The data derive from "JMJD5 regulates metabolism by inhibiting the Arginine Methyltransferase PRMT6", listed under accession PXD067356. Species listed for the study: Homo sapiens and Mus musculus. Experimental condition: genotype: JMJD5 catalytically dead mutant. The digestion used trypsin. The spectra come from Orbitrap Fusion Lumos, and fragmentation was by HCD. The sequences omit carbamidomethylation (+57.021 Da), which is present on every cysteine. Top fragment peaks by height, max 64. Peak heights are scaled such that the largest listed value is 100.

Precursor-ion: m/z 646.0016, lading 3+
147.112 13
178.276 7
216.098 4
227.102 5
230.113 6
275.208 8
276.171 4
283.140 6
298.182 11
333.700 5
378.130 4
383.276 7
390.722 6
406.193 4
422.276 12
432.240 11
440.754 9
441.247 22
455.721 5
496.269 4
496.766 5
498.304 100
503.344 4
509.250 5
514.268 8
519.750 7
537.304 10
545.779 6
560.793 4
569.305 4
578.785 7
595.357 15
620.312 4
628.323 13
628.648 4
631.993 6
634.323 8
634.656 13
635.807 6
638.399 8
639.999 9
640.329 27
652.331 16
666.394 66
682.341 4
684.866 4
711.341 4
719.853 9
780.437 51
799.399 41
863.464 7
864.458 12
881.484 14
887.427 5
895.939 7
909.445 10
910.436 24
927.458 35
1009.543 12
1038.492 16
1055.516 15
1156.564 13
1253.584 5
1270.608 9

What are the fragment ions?
147.112 is y(1) +K; 275.208 is y(2) +K; 422.276 is y(3) +F; 537.304 is y(4) +D; 652.331 is y(5) +D; 799.399 is y(6) +F; 927.458 is y(7) +Q; 1055.516 is y(8) +Q; 1156.564 is y(9) +T; 578.785 is y(9)++; 1270.608 is y(10) +N; 635.807 is y(10)++; 719.853 is y(12)++ +PA; 383.276 is b(3) +RLL; 498.304 is b(4) +D; 595.357 is b(5) +P; 298.182 is b(5)++; 666.394 is b(6) +A; 333.700 is b(6)++; 780.437 is b(7) +N; 390.722 is b(7)++; 881.484 is b(8) +T; 441.247 is b(8)++; 1009.543 is b(9) +Q; 569.305 is b(10)++ +Q; 634.323 is y(5)-H2O; 909.445 is y(7)-H2O; 910.436 is y(7)-NH3; 455.721 is y(7)-NH3++; 1038.492 is y(8)-NH3; 519.750 is y(8)-NH3++; 1253.584 is y(10)-NH3; 711.341 is y(12)-NH3++; 864.458 is b(8)-NH3; 432.240 is b(8)-H2O++; 496.269 is b(9)-H2O++; 496.766 is b(9)-NH3++; 560.793 is b(10)-NH3++; 638.399 is a(6); 639.999 is precursor-H2O+++; 640.329 is precursor-NH3+++; 216.098 is internal NT; 230.113 is internal TQ; 276.171 is internal FK; 283.140 is internal PAN; 378.130 is internal FDD

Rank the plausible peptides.
- RLLDPANTQQFDDFKK	very high, 99%

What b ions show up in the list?
b3, b4, b5, b6, b7, b8, b9 and b10.

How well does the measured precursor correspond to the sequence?
The error is -1.1 ppm relative to the theoretical m/z of 646.0023.

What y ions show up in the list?
y1, y2, y3, y4, y5, y6, y7, y8, y9, y10 and y12.